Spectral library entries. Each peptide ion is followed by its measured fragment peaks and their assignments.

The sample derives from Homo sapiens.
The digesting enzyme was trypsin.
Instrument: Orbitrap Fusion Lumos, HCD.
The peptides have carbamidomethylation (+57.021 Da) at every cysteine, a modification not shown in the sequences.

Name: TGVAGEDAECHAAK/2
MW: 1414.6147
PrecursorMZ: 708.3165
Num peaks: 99
115.374 6
115.388 10
115.408 7
115.420 6
115.426 8
115.443 7
115.476 6
115.482 6
115.490 9
122.953 8
123.008 6
123.014 9
123.118 7
129.102 33 y(1)-H2O
131.287 8
131.306 7
131.327 9
131.332 8
131.348 11
131.394 8
131.404 10
140.479 7
140.485 8
140.498 12
140.504 8
140.525 9
140.565 7
140.609 7
140.617 8
140.628 6
143.567 7
150.699 14
150.736 6
150.762 7
150.769 9
153.957 7
159.076 26 b(2)
162.085 8
162.224 7
168.784 7
174.775 10
174.831 10
174.853 9
175.118 11
178.285 43
187.071 9 int(GE)
189.028 8
189.037 10
189.126 13
192.813 8
198.753 7
203.010 9
205.129 9
205.179 8
213.123 16
218.150 9 y(2)
236.278 8
240.133 12 b(3)-H2O
244.095 8
244.239 10
254.576 9
258.144 73 b(3)
289.186 11 y(3)
295.372 14
295.529 10
311.171 10 b(4)-H2O
329.182 16 b(4)
364.939 10
370.264 9
426.246 10 y(4)
430.241 15
435.230 12
501.276 18
544.228 15 y(10)(2+)
570.739 13 y(11)-H2O(2+)
579.746 52 y(11)(2+)
586.277 12 y(5)
601.309 12
602.916 10
630.319 23
690.300 11
693.348 11
699.310 12 p-H2O(2+)
704.075 14
704.322 16
715.321 18 y(6)
758.417 17
786.357 27 y(7)
870.307 12
882.406 10
901.388 50 y(8)
901.735 14
941.344 33
972.429 10
1030.423 18 y(9)
1087.446 100 y(10)
1095.986 10
1158.483 99 y(11)
1295.600 11
Est. probability: 99%

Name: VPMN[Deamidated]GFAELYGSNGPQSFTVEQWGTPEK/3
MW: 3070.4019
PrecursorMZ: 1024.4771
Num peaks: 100
114.477 7
114.490 5
120.080 11 imm(F)
121.962 5
121.994 5
130.247 6
136.075 12 imm(Y)
139.382 5
139.422 6
147.113 13 y(1)
149.503 5
149.546 6
149.990 8
149.998 11
150.018 15
150.027 8
150.037 5
159.091 6 imm(W)
160.560 6
173.391 5
173.413 5
173.433 5
175.119 7
197.128 9 b(2)
203.536 6
203.583 5
221.619 6
224.103 5
226.118 17 int(PQ)
227.102 14 int(PE)
228.134 5
241.897 6
252.096 8
276.156 7 y(2)
282.108 19
283.139 6 int(GPQ)
293.048 5
313.150 8 int(PQS)
373.208 100 y(3)
381.176 25
443.196 6 b(4)
474.256 26 y(4)
509.234 28
513.265 11 y(5)-H2O
521.497 6
531.277 30 y(5)
586.331 47
622.319 42
714.388 23
717.356 33 y(6)
719.822 5
721.388 15
748.299 13
808.891 11
813.456 11
817.396 15 y(14)(2+)
825.911 9
827.390 6
828.388 7 y(7)-NH3
845.413 14 y(7)
847.365 17 b(8)
859.374 6
877.402 7
926.547 13
937.453 6
951.938 6
957.446 8
960.448 34 b(9)
974.457 43 y(8)
997.457 6
998.573 7
1054.585 9
1055.606 7
1073.526 21 y(9)
1074.531 22 y(9)+i
1105.520 8
1106.502 10
1111.618 9
1112.628 16
1123.520 26 b(10)
1137.815 8
1174.571 44 y(10)
1198.657 13
1206.717 7
1207.542 8
1267.562 8 b(12)
1301.663 7
1321.639 23 y(11)
1322.639 23 y(11)+i
1327.690 17
1328.697 24
1382.606 10
1408.671 17 y(12)
1409.679 27 y(12)+i
1426.758 9
1427.764 17
1438.631 9 b(14)
1520.727 8
1540.837 10
1634.791 8
Est. probability: 95%

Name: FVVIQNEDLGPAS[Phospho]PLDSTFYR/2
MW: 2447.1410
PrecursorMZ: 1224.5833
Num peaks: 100
115.569 4
115.574 4
120.081 11 imm(F)
123.147 3
123.153 4
131.291 3
131.338 3
140.507 4
140.699 3
140.723 4
149.976 4
149.986 3
149.994 7
150.013 12
150.023 6
150.032 4
150.788 4
150.931 3
150.957 3
162.329 3
175.119 18 y(1)
185.165 10 int(VI-CO)
189.268 4
189.335 4
213.160 8 int(VI)
219.149 33 a(2)
223.687 3
223.787 3
226.082 4
242.150 12 int(IQ)
243.109 4 int(QN)
244.096 3
244.201 5
247.144 83 b(2)
247.157 5
268.518 5
301.193 4
338.182 16 y(2)
339.166 3
341.218 10 int(VIQ)
346.212 69 b(3)
356.192 4 int(IQN)
358.176 4
359.120 5 int(NED)
372.151 6 int(QNE)
431.299 6 a(4)
459.297 9 b(4)
469.166 4
470.151 7
472.202 4 int(NEDL)
485.248 11 y(3)
487.177 15 int(QNED)
583.239 10
584.303 3
586.299 10 y(4)
587.351 9 b(5)
600.263 9
657.288 5
657.376 4
667.294 4 y(11)(2+)
673.330 66 y(5)
699.323 4
701.394 5 b(6)
788.358 23 y(6)
830.438 4 b(7)
928.443 4 b(8)-NH3
945.465 9 b(8)
980.477 4 y(8)-H2O
998.494 100 y(8)
998.611 6
1049.488 4
1067.514 16 y(9)-H3PO4
1138.548 7 y(10)-H3PO4
1148.482 4
1165.491 14 y(9)
1222.423 4
1235.605 47 y(11)-H3PO4
1274.613 10
1292.626 75 y(12)-H3PO4
1333.581 27 y(11)
1372.588 8 y(12)-H2O
1373.767 4
1390.601 28 y(12)
1405.708 22 y(13)-H3PO4
1503.693 13 y(13)
1520.738 13 y(14)-H3PO4
1618.708 5 y(14)
1619.714 7 y(14)+i
1631.767 5
1649.782 6 y(15)-H3PO4
1650.786 8 y(15)-H3PO4+i
1686.800 4
1746.811 4
1747.777 4
1763.818 12 y(16)-H3PO4
1862.792 10
1874.849 8
1892.881 7
1972.827 5 y(17)-NH3
1973.810 7
Est. probability: 99%